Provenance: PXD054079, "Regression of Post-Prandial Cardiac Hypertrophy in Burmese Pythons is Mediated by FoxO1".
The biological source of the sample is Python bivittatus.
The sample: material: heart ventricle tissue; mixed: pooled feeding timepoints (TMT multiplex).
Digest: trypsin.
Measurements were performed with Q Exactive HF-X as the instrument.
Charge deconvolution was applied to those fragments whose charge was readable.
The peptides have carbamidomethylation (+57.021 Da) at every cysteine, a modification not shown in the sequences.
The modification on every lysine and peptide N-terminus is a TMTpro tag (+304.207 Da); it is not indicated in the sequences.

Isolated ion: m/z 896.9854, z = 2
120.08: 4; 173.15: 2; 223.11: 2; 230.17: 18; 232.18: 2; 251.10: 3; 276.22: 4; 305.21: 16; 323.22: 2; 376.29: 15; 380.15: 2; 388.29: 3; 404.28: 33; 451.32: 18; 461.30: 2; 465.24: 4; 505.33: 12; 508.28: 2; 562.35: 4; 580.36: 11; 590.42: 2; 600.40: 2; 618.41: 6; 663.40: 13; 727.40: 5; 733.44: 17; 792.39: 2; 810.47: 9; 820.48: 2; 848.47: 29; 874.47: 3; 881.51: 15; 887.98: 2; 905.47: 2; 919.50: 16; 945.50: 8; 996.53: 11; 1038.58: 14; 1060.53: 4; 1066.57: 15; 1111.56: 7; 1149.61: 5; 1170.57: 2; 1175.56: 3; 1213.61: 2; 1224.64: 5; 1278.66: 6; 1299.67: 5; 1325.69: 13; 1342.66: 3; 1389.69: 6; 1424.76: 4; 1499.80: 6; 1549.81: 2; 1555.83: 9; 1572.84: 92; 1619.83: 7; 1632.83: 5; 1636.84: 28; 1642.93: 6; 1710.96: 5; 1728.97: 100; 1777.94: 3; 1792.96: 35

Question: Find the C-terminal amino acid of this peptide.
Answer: K (lysine).

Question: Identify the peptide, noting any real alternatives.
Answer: VTLDDAFM[Oxidation]EK (99%)

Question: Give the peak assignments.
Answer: 120.08 is imm. F, 305.21 is whole tag, 376.29 is a1, 404.28 is b1, 451.32 is y1, 505.33 is b2, 562.35 is y2-H2O, 580.36 is y2, 590.42 is a3, 600.40 is b3-H2O, 618.41 is b3, 663.40 is y3-CH4SO, 727.40 is y3, 733.44 is b4, 810.47 is y4-CH4SO, 820.48 is a5, 848.47 is b5, 874.47 is y4, 881.51 is y5-CH4SO, 887.98 is precursor-H2O++, 919.50 is b6, 945.50 is y5, 996.53 is y6-CH4SO, 1038.58 is a7, 1060.53 is y6, 1066.57 is b7, 1111.56 is y7-CH4SO, 1149.61 is b8-CH4SO, 1175.56 is y7, 1213.61 is b8, 1224.64 is y8-CH4SO, 1278.66 is b9-CH4SO, 1325.69 is y9-CH4SO, 1342.66 is b9, 1389.69 is y9, 1792.96 is precursor

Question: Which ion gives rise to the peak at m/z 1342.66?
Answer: m/z: 1342.66 | Ion: b9 | Description: the first 9 residues (VTLDDAFME), charge 1+

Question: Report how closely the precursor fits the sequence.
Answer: Calc. m/z 896.9860, error -0.6 ppm.